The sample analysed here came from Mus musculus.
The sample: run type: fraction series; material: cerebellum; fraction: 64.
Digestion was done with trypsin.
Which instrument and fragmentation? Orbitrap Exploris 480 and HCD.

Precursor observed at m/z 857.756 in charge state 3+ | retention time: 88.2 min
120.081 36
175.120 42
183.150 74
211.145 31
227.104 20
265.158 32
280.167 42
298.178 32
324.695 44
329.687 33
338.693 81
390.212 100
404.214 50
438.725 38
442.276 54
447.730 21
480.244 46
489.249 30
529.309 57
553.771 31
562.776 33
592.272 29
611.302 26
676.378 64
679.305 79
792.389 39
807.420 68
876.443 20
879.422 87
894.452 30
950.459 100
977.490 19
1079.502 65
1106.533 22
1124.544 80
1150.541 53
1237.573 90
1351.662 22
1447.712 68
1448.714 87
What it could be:
* (+304.21)-HSFMSTEPLSAEASLSSDSQR (prob. 99%)
PTMs: a TMTpro tag on the N-terminus; Molecular formula: C101[13C]7H172N28[15N]2O40S; Intensity explained: 94%; Protein: RUN domain-containing protein 3A (Rundc3a, O08576); Protein positions: 365-385; Species: Mus musculus; Residues the ladder does not order: T6-E7, S17-D18, S19-Q20
Annotation:
- y1, 175.120
- y3, 390.212
- y5, 592.272
- y6, 679.305
- y7, 792.389
- y8, 879.422
- y9, 950.459
- y10, 1079.502
- y11, 1150.541
- y12, 1237.573
- y14, 1447.712
- b1, 442.276
- b2, 529.309
- b2++, 265.158
- b3, 676.378
- b3++, 338.693
- b4, 807.420
- b4++, 404.214
- b5, 894.452
- b5++, 447.730
- b7, 1124.544
- b7++, 562.776
- b8++, 611.302
- b3-H2O++, 329.687
- b5-H2O, 876.443
- b5-H2O++, 438.725
- b6-H2O, 977.490
- b6-H2O++, 489.249
- b7-H2O, 1106.533
- b7-H2O++, 553.771
- int. PL-CO, 183.150
- int. PL, 211.145
- int. EP, 227.104
- int. PLS-H2O, 280.167
- int. PLS, 298.178
- F immonium, 120.081
- y14 M+1, 1448.714